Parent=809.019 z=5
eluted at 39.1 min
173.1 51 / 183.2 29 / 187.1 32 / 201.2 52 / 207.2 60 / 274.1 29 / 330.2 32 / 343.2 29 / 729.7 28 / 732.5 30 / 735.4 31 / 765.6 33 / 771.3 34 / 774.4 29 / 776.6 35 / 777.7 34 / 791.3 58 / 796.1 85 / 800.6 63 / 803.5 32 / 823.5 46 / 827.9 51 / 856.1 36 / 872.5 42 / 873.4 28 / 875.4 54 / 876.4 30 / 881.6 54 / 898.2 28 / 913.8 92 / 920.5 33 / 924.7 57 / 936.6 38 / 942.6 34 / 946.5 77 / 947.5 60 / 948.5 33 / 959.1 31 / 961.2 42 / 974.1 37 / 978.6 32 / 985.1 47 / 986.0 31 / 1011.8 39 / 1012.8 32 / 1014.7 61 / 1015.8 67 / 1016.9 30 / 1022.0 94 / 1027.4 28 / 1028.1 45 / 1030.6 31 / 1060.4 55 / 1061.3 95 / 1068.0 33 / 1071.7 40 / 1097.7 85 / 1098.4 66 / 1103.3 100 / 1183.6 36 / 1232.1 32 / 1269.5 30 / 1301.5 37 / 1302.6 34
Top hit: LSFGDTLQVQNVHGAFNALGGADRLTSNPLASHDYILK at M+1 (35%)
Marked peaks: a2 at 173.1, b2-H2O at 183.2, b2 at 201.2, y13 2+ at 729.7, y7 at 875.4, y7 M+1 at 876.4, y8 at 946.5, y19 2+ at 1014.7, y29 3+ at 1027.4, y30 3+ at 1060.4, y25 2+ at 1301.5

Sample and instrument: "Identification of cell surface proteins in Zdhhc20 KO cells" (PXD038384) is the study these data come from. The analysed material came from Mus musculus. Experimental condition: material: pancreatic cancer cells; genotype: wild type (parental); extract: cell surface biotinylation enrichment. Digestion was done with trypsin. The peptide ions were fragmented by HCD; the mass spectrometer was Orbitrap Fusion Lumos. Fragments were measured at unit resolution, so match them within 0.5 m/z.